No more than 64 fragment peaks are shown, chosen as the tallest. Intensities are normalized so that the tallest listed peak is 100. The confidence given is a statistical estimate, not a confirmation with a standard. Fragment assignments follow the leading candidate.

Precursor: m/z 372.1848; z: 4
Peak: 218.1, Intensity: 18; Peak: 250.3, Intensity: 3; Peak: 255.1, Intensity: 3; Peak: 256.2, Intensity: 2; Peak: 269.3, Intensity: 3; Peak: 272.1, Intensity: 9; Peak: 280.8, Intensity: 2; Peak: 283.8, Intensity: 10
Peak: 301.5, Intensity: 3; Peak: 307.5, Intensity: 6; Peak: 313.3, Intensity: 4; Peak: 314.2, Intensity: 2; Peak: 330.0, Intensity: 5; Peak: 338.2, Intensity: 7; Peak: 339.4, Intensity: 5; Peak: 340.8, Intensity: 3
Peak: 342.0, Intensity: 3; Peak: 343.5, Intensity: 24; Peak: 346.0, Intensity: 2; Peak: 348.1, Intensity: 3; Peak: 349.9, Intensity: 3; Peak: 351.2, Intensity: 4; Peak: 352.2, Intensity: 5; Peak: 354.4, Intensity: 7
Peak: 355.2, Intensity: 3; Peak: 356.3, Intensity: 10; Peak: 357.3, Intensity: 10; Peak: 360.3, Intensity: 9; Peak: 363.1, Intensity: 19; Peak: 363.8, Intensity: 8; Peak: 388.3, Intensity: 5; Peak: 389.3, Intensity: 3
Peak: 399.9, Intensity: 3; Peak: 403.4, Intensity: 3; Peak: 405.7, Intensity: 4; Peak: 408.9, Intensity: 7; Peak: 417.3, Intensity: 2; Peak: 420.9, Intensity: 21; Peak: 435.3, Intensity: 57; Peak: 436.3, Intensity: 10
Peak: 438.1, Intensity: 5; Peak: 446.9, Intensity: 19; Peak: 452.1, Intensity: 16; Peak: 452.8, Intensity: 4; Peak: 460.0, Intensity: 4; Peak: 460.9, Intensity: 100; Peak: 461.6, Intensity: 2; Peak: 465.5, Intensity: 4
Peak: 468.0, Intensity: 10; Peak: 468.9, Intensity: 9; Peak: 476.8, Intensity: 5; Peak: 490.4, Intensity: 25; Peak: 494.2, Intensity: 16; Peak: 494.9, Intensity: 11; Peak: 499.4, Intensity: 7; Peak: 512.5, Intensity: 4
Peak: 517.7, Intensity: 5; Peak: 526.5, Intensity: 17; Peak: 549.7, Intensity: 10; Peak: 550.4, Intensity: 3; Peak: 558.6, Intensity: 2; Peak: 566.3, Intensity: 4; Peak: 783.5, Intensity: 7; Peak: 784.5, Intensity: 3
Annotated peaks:
218.1 → y3++
272.1 → b2
283.8 → y4++
338.2 → y2
420.9 → y6++
435.3 → y3
436.3 → y3 13C
460.9 → b7++
494.2 → y7++
499.4 → b4
526.5 → b8++
566.3 → y4
783.5 → b6
784.5 → b6 13C
Suggested sequence: DRVQFHHMPYR (prob. 99%)
Chemical formula: C66H96N22O16S
Theoretical neutral mass: 1484.7095 Da
Error: +0.4 ppm
Explained intensity: 48%
Bond coverage: 7 of 10
Species: Staphylococcus aureus
Precursor neutral mass: 1484.710 Da
Order not shown by the fragments: D1-R2, V3-Q4, Y10-R11

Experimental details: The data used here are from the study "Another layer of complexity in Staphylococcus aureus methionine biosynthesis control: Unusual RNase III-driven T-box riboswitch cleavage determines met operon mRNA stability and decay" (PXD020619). Sample source (organism): Staphylococcus aureus subsp. aureus str. Newman. Sample conditions: strain: Newman; material: cells; medium: chemically defined medium without methionine; treatment: methionine addition after methionine deprivation; dose: 10 mM methionine; time: 240 min after methionine addition; method: Orbitrap Elite, label-free. The digesting enzyme was trypsin. For these spectra the fragmentation method was CID. Fragment m/z values are accurate only to about 0.5.